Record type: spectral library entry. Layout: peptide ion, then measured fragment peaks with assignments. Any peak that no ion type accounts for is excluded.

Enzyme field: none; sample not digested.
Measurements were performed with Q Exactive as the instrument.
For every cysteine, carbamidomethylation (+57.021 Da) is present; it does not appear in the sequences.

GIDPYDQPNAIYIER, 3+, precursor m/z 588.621
BEGIN PEAKS
143.118 67 = a2
171.113 24 = b2
175.119 19 = y1
283.141 19 = int PNA
286.140 12 = b3
304.162 10 = y2
376.150 33 = int DPY
400.219 4 = y3-17
417.246 13 = y3
491.178 12 = int DPYD
504.209 12 = int PYDQ
563.282 10 = y4-17
580.310 100 = y4
643.273 3 = b6-18
693.394 30 = y5
747.412 5 = y6-17
764.432 25 = y6
789.346 4 = b7
878.475 11 = y7
975.526 48 = y8
1086.558 11 = y9-17
1103.582 11 = y9
1218.609 5 = y10
1381.675 5 = y11
END PEAKS
Certainty: 0.90